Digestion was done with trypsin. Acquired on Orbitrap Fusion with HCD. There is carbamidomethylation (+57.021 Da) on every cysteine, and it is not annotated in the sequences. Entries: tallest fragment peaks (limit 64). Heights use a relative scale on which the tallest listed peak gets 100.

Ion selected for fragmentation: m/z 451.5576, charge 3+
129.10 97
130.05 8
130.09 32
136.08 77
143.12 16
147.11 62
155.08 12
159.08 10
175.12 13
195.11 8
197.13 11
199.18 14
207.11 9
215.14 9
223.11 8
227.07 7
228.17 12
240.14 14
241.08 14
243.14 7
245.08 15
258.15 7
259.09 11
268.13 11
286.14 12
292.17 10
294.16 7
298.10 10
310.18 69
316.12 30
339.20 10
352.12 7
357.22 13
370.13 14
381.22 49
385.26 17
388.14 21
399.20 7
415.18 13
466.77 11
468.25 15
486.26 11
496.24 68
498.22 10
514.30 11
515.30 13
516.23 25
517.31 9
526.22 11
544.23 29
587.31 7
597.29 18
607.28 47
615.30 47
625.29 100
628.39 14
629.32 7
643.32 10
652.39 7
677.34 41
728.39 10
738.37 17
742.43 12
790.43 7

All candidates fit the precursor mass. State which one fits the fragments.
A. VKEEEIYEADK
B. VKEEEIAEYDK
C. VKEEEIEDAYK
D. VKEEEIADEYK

C
Matched b and y ion counts: 8 for A, 8 for B, 11 for C and 9 for D.

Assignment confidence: secure, 99%
Annotation: 129.10 [y1-H2O]; 130.09 [y1-NH3]; 136.08 [immonium Y]; 147.11 [y1]; 215.14 [internal EI-CO]; 227.07 [internal ED-H2O]; 228.17 [b2]; 240.14 [internal KE-H2O]; 241.08 [internal EE-H2O]; 243.14 [internal EI]; 245.08 [internal ED]; 258.15 [internal KE]; 259.09 [internal EE]; 292.17 [y2-H2O]; 298.10 [internal EDA-H2O]; 310.18 [y2]; 316.12 [internal EDA]; 339.20 [b3-H2O]; 357.22 [b3]; 370.13 [internal EEE-H2O]; 381.22 [y3]; 388.14 [internal EEE]; 468.25 [b4-H2O]; 486.26 [b4]; 496.24 [y4]; 516.23 [internal KEEE]; 587.31 [a5]; 597.29 [b5-H2O]; 607.28 [y5-H2O]; 615.30 [b5]; 625.29 [y5]; 728.39 [b6]; 738.37 [y6]